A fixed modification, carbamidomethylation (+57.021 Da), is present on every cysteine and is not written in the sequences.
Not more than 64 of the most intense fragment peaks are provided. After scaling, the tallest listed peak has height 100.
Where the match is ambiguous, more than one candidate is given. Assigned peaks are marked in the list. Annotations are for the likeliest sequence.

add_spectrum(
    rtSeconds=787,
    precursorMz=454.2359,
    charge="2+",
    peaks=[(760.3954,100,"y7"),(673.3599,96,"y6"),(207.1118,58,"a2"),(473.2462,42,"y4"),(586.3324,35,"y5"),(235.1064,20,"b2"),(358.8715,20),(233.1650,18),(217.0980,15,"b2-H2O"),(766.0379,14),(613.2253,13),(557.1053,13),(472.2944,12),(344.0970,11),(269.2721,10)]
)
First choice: FSSLNRPS (confidence 99%)
Modified residues: none; Molecular formula: C39H62N12O13; Precursor mass error: +1.4 ppm; Matched intensity: 77%; Bonds covered: 4 of 7; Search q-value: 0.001; Neutral mass: 906.457 Da

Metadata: Material from Nicotiana benthamiana was analysed. The sample: material: leaf; treatment: biotin labelling; extract: streptavidin enrichment of biotinylated proteins. Enzymatic digestion was performed using trypsin. Run on Q Exactive, fragmented with HCD.